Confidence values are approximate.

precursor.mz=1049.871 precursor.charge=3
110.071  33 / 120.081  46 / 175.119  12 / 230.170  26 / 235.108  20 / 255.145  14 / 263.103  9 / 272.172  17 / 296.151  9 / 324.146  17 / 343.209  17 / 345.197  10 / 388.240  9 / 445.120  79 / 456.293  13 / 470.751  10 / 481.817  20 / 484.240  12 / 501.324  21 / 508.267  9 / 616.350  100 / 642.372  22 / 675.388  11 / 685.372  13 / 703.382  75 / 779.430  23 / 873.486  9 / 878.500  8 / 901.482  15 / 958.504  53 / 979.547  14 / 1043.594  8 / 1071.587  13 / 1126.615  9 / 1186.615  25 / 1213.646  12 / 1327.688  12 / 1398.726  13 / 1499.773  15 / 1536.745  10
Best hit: [TMT6plex]-TGLDSPTGIDFSDITANSFTVHWIAPR (prob. 99%)
Modified residues: a TMT 6/10/11-plex tag on the N-terminus
Chemical formula: C139[13C]4H216N35[15N]O44
Intensity explained: 85%
Cleavages seen: 21 of 26
Protein: Fibronectin (FN1, P02751)
Taxon: Homo sapiens
Stretches of unproven order: T1-G2, P6-T7, F11-I14
Ions assigned: immonium H = 110.07, immonium F = 120.08, y1 = 175.12, cleaved tag = 230.17, int. FS = 235.11, y2-NH3 = 255.15, int. DF = 263.10, y2 = 272.17, int. HW-CO = 296.15, int. HW = 324.15, y3 = 343.21, b2 = 388.24, y4 = 456.29, int. PTGID = 484.24, b3 = 501.32, int. HWIA = 508.27, b4 = 616.35, y5 = 642.37, a5 = 675.39, b5-H2O = 685.37, b5 = 703.38, y6 = 779.43, a7 = 873.49, y7 = 878.50, b7 = 901.48, b8 = 958.50, y8 = 979.55, a9 = 1043.59, b9 = 1071.59, y9 = 1126.62, b10 = 1186.62, y10 = 1213.65, y11 = 1327.69, y12 = 1398.73, y13 = 1499.77

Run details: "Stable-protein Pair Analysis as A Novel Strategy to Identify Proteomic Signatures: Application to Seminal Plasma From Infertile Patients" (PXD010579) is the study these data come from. Organism(s): Homo sapiens. Conditions of this sample: material: seminal plasma. Proteins were subjected to digestion with trypsin. Acquisition details: instrument LTQ Orbitrap Velos, fragmentation HCD.